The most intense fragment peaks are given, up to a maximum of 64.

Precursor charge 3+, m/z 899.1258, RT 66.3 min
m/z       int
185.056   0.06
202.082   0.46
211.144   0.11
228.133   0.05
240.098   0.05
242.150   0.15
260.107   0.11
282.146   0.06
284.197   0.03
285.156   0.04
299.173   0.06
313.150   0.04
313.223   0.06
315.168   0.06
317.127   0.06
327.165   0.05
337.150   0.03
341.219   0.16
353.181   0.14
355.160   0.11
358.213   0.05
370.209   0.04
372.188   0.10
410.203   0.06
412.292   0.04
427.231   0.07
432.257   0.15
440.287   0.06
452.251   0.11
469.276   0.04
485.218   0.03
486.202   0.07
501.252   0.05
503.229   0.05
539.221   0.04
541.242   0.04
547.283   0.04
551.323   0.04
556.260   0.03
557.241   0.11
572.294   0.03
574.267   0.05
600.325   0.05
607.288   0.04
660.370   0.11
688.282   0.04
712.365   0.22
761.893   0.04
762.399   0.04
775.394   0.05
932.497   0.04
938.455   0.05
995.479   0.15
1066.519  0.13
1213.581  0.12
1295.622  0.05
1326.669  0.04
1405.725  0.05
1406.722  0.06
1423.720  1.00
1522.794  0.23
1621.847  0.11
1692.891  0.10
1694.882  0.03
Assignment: SNLGMAMQGLAVVPLFAGYDIDREK (99%)
Molecular formula: C119H191N31O36S2 | Calculated mass: 2694.3509 Da | Explained intensity: 80% | Protein: Proteasome subunit beta (prcB, A0ABY6I5F2) | Location: 142-166 | Protein's organism: Streptomyces peucetius | Measured neutral mass: 2694.356 Da
Peak assignments: 432.257 y3, 547.283 y4, 660.370 y5, 775.394 y6, 938.455 y7, 995.479 y8, 1066.519 y9, 1213.581 y10, 607.288 y10^2+, 1326.669 y11, 1423.720 y12, 712.365 y12^2+, 1522.794 y13, 761.893 y13^2+, 1621.847 y14, 1692.891 y15, 202.082 b2, 315.168 b3, 372.188 b4, 503.229 b5, 574.267 b6, 1405.725 y12-18, 185.056 b2-17, 355.160 b4-17, 485.218 b5-18, 486.202 b5-17, 556.260 b6-18, 557.241 b6-17, 688.282 b7-17, 211.144 int(PL), 228.133 int(NL), 242.150 int(GLA), 260.107 int(MQ), 284.197 int(LAV), 285.156 int(NLG), 299.173 int(QGL), 317.127 int(MQG), 341.219 int(GLAV), 358.213 int(PLF), 370.209 int(QGLA), 762.399 y13^2+ isotope, 1406.722 y12-18 isotope

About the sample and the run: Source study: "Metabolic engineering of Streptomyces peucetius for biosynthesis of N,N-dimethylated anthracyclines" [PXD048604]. Biological source: Streptomyces peucetius subsp. caesius. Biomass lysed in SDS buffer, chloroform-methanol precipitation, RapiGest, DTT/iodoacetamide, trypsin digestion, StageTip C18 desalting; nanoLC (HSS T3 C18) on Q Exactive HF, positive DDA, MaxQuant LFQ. Digestion protease: trypsin. Fragmentation was carried out by HCD, with Q Exactive HF as the instrument.